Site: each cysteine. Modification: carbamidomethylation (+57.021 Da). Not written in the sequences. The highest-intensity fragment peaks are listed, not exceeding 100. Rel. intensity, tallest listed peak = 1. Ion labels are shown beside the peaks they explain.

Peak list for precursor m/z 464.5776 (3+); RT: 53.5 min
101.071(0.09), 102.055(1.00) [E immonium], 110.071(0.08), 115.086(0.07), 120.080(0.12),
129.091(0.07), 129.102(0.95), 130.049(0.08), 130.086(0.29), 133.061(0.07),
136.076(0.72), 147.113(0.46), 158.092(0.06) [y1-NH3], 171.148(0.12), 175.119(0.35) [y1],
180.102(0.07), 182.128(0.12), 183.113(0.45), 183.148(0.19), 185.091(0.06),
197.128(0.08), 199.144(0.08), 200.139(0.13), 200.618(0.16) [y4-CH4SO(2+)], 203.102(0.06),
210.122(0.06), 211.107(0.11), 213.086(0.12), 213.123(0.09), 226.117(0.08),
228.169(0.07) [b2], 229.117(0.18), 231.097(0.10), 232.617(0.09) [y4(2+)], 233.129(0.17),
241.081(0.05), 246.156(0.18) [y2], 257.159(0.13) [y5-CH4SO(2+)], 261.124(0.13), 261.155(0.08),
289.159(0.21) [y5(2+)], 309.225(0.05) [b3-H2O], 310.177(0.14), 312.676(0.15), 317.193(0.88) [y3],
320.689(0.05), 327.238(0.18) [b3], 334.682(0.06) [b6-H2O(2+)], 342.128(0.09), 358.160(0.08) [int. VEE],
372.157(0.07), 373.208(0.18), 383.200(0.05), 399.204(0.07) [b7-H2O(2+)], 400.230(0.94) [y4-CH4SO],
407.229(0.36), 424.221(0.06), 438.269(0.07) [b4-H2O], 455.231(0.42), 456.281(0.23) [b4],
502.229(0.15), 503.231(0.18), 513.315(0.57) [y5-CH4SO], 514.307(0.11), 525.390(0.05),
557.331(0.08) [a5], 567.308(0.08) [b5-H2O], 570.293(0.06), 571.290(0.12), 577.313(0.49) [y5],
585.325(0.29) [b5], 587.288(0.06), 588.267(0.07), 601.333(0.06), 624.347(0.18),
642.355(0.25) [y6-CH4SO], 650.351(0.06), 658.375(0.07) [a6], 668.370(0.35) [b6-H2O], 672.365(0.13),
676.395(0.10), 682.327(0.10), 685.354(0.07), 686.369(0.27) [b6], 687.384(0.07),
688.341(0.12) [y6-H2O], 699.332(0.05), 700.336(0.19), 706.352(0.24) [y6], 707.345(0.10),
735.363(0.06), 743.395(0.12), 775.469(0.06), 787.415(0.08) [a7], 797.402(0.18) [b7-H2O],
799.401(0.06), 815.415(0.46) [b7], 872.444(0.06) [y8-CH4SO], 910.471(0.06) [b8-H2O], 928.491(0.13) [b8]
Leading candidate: KVVEETELM[+15.9949]AAR (high)
Modified residues: oxidation on M9; Elemental formula: C58H102N16O21S; Calculated monoisotopic mass: 1390.7126 Da; Cleavages seen: 10 of 11; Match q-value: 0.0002; Residues the ladder does not order: K1-V2

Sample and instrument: Source species: Saccharomyces cerevisiae. The study asks how assembly of respiratory complex IV and ATP synthase (complex V) is coordinated in yeast mitochondria, identifying the protein Mra1 as a brake on complex IV assembly. Mitochondria from wild-type and knockout yeast were analysed by complexome profiling (blue-native gel slices) and by differential label-free proteomics of triplicate mitochondrial preparations. Sample conditions: material: mitochondria. For digestion, trypsin was used. Instrument: Orbitrap Exploris 480.